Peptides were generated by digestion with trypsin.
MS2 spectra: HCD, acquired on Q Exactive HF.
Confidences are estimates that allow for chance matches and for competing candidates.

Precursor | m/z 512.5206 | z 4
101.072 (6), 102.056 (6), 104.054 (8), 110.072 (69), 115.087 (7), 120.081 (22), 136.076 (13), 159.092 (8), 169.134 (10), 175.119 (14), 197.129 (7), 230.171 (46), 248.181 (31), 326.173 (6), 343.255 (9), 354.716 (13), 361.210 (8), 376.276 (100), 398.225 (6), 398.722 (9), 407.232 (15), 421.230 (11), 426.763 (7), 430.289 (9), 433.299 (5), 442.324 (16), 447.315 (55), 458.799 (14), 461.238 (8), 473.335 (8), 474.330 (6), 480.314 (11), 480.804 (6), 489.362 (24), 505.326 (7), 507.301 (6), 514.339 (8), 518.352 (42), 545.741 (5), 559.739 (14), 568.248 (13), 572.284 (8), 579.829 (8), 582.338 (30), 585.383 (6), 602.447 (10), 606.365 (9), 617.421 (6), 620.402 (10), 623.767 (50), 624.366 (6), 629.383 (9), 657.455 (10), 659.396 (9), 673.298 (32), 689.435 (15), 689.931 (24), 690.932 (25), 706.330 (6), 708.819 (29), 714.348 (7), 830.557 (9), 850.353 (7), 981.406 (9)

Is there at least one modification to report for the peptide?
Yes. Reportable: a TMT 6/10/11-plex tag on the N-terminus, carbamidomethylation on C2 and a TMT 6/10/11-plex tag on K14.

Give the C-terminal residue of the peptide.
K (lysine).

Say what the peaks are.
| m/z | ion |
|---|---|
| 376.276 | y1 +K(+229.16) |
| 447.315 | y2 +A |
| 518.352 | y3 +A |
| 461.238 | b2 +(+229.16)-AC(+57.02) |
| 981.406 | b6 |
| 559.739 | b7²⁺ +H |
| 623.767 | b8²⁺ +Q |
| 673.298 | b9²⁺ +V |
| 708.819 | b10²⁺ +A |
| 430.289 | y2-NH3 |
| 101.072 | Q immonium |
| 102.056 | E immonium |
| 104.054 | M immonium |
| 110.072 | H immonium |
| 230.171 | intact tag |

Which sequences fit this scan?
(+229.16)-AC(+57.02)MEEMHQVAIAAK(+229.16)
Assignment confidence: near certain